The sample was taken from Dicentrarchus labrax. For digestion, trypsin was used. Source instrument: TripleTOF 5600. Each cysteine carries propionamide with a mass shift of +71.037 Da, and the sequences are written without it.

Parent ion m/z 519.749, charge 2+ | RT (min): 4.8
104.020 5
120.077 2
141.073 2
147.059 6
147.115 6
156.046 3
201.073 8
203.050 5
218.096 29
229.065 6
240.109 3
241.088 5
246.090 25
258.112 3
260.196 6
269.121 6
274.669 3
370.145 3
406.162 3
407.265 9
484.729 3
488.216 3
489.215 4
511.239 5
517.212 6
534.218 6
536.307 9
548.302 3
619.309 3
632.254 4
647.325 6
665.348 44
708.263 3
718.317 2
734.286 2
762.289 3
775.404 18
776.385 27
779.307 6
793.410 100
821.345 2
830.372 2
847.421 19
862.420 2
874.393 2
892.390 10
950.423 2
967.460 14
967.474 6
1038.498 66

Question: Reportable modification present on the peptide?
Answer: None to report.

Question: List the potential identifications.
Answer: ACQEEFIK
Reliability: very high, 99%

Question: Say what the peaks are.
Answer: y1+ 147.115, y2+ 260.196, y3+ 407.265, y4+ 536.307, y5+ 665.348, y6+ 793.410, y7+ 967.460, b2+ 246.090, b6+ 779.307, b7+ 892.390, y6-H2O+ 775.404, y6-NH3+ 776.385, y7-NH3+ 950.423, b6-NH3+ 762.289, a2+ 218.096, parent-NH3++ 511.239, parent+ 1038.498, internal EEF 406.162, internal QEEF 534.218

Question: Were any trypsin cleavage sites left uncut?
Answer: None.